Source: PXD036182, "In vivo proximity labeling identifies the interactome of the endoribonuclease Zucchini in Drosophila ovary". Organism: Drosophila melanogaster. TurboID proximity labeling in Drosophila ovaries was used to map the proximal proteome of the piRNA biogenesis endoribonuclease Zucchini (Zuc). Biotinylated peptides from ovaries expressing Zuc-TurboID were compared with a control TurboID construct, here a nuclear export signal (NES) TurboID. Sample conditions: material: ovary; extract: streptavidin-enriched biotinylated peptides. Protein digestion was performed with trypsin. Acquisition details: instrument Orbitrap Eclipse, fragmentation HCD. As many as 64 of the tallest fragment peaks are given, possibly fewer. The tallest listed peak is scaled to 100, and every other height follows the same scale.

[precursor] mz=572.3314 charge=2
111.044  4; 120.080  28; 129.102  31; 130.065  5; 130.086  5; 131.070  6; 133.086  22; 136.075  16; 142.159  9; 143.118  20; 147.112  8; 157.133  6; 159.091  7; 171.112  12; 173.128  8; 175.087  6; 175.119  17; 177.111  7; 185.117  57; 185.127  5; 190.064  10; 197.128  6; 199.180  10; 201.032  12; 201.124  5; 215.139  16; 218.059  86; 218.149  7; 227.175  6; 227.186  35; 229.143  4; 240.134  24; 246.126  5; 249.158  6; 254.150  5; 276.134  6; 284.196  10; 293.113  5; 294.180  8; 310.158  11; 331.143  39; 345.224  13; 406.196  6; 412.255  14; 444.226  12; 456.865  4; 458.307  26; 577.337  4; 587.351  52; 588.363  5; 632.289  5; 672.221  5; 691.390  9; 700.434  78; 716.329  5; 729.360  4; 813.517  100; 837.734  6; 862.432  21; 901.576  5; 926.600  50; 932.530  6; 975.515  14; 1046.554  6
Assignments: 175.119 y1+ +R | 345.224 y3+ +GL | 458.307 y4+ +L | 587.351 y5+ +E | 294.180 y5++ | 700.434 y6+ +I | 813.517 y7+ +L | 926.600 y8+ +I | 218.059 b2+ +GC[+57.0215] | 331.143 b3+ +I | 444.226 b4+ +L | 190.064 a2+ | 199.180 int(IL-CO) | 227.175 int(IL)
Interpretation: GC[+57.0215]ILIELGLR
Confidence: 0.99
Could also be: none found
Formula: C50H90N14O14S
Calculated mass: 1142.6482 Da
Precursor error: +0.1 ppm
Backbone bonds with an ion: 7 of 9
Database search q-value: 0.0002
From protein: Golgi phosphoprotein 3 homolog sauron (sau, Q9VQ93)
Residues: 87-96
Taxon: Drosophila melanogaster
Measured neutral mass: 1142.648 Da
Residues whose order the peaks leave open: G1-C2, G8-L9
Likely co-fragmented peptide: VAIYEYLFK, charge 2, m/z 573.32; its peaks: 147.112 y1+ | 171.112 b2+ | 284.196 b3+ | 862.432 y6+ | 975.515 y7+ | 1046.554 y8+